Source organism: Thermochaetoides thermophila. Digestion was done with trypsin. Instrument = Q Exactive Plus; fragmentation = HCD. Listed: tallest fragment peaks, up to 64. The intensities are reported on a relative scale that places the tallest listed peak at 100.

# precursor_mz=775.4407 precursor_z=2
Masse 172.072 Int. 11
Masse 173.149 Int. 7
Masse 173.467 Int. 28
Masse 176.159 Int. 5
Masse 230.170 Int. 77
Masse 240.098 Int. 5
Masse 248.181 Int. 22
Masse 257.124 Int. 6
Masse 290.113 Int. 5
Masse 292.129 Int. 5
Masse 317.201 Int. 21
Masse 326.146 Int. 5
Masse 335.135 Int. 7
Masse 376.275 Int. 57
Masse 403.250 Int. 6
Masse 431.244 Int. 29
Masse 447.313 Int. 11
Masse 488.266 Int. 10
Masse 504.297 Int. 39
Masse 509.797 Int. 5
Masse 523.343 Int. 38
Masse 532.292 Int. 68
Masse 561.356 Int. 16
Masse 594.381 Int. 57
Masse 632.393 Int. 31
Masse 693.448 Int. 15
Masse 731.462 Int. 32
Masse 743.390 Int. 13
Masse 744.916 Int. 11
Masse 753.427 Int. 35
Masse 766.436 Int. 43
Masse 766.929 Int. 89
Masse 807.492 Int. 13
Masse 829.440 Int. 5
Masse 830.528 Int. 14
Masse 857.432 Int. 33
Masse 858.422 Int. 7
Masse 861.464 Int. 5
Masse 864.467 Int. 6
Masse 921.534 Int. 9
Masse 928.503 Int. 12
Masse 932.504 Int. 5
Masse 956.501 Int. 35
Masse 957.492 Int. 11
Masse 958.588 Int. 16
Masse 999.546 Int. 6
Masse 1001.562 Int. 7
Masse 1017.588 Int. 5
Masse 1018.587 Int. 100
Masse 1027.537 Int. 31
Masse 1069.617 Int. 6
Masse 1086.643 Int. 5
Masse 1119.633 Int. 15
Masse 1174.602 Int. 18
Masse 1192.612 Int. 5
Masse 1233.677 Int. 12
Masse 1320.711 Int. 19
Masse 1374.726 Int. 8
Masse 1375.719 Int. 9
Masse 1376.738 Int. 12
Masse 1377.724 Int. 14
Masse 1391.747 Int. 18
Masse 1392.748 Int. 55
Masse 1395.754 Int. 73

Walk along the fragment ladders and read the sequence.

The neutral mass calculated from the precursor m/z 775.4407 and charge 2+ is 1548.867 Da.

y series, read from the C-terminus, beginning at water plus a proton (19.018):
y1 376.275: +357.257 = K(+229.16)
y2 523.343: +147.068 = F
y3 594.381: +71.038 = A
y4 693.448: +99.067 = V
y5 807.492: +114.044 = N
y6 921.534: +114.042 = N
y7 1018.587: +97.053 = P
y8 1119.633: +101.046 = T
y9 1233.677: +114.044 = N
The whole peptide (MH+) lies 316.20 above the last y ion, matching S with the terminal +229.16

b series | from N-terminus | start H+ (1.007):
b1 317.201: +316.194 = S with the terminal +229.16
b2 431.244: +114.043 = N
b3 532.292: +101.048 = T
b5 743.390: +211.098 = maybe N + P; order not shown
b6 857.432: +114.042 = N
b7 956.501: +99.069 = V
b8 1027.537: +71.036 = A
b9 1174.602: +147.065 = F
Between the last b ion and the whole peptide (MH+ - H2O): 357.26 = K(+229.16)

The peptide that matches is [TMT6plex]-SNTPNNVAFK[TMT6plex], with a calculated mass of 1548.867 Da.

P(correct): 99%
Fragment ions: 230.170 -> whole tag | 317.201 -> b1 | 326.146 -> int PNN | 376.275 -> y1 | 403.250 -> a2 | 431.244 -> b2 | 504.297 -> a3 | 509.797 -> y7 2+ | 523.343 -> y2 | 532.292 -> b3 | 594.381 -> y3 | 693.448 -> y4 | 743.390 -> b5 | 766.436 -> precursor-H2O 2+ | 766.929 -> precursor-NH3 2+ | 807.492 -> y5 | 829.440 -> a6 | 857.432 -> b6 | 921.534 -> y6 | 928.503 -> a7 | 956.501 -> b7 | 999.546 -> a8 | 1001.562 -> y7-NH3 | 1018.587 -> y7 | 1027.537 -> b8 | 1119.633 -> y8 | 1174.602 -> b9 | 1233.677 -> y9